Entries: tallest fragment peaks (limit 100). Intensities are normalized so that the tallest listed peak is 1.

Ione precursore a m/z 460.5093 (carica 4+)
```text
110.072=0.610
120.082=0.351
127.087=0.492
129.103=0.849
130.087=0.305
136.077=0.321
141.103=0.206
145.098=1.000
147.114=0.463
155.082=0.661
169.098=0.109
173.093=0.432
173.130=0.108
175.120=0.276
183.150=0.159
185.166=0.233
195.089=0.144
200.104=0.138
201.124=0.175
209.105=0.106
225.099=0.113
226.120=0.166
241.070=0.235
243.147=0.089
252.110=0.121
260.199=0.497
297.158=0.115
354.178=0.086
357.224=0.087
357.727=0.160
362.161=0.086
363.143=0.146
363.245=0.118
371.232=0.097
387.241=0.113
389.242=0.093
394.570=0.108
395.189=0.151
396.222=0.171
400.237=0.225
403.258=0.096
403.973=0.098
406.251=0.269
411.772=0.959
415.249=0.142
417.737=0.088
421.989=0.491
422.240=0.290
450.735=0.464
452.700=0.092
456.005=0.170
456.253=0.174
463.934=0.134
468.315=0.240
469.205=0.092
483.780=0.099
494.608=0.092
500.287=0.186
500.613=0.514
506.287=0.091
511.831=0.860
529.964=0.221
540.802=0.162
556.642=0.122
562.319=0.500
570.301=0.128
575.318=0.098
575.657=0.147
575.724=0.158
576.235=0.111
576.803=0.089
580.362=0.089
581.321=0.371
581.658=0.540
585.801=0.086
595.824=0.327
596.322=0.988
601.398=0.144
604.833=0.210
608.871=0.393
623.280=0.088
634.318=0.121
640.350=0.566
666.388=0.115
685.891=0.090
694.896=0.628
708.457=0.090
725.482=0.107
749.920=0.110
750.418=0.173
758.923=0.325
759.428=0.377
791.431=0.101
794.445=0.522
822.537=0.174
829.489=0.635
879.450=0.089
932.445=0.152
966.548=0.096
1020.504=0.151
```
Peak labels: 725.482 (y6); 363.245 (y6++); 822.537 (y7); 411.772 (y7++); 468.315 (y8++); 511.831 (y9++); 580.362 (y10++); 387.241 (y10+++); 608.871 (y11++); 406.251 (y11+++); 666.388 (y12++); 694.896 (y13++); 758.923 (y14++); 506.287 (y14+++); 794.445 (y15++); 529.964 (y15+++); 562.319 (y16+++); 421.989 (y16++++); 581.321 (y17+++); 155.082 (b2); 623.280 (b7); 452.700 (b10++); 708.457 (y6-NH3); 403.258 (y7-NH3++); 685.891 (y13-H2O++); 749.920 (y14-H2O++); 750.418 (y14-NH3++); 127.087 (a2); 456.005 (parent-H2O++++); 456.253 (parent-NH3++++); 226.120 (internal GPA); 297.158 (internal PAQ); 354.178 (internal GPAQ); 469.205 (internal PAQGD); 110.072 (immonium H); 422.240 (y16++++ isotope); 581.658 (y17+++ isotope); 759.428 (y14++ isotope)
Top candidate: PGPAQGDGHSLPPIARRL (0.99)
Mods: none; Chemical formula: C80H131N27O23; Monoisotopic mass: 1837.9911 Da; Mass error: +9.2 ppm; Species: Homo sapiens; Neutral mass: 1838.008 Da; Order not shown by the fragments: P13-L18

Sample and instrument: The sample under study is from Homo sapiens. MS/MS fragmentation: HCD.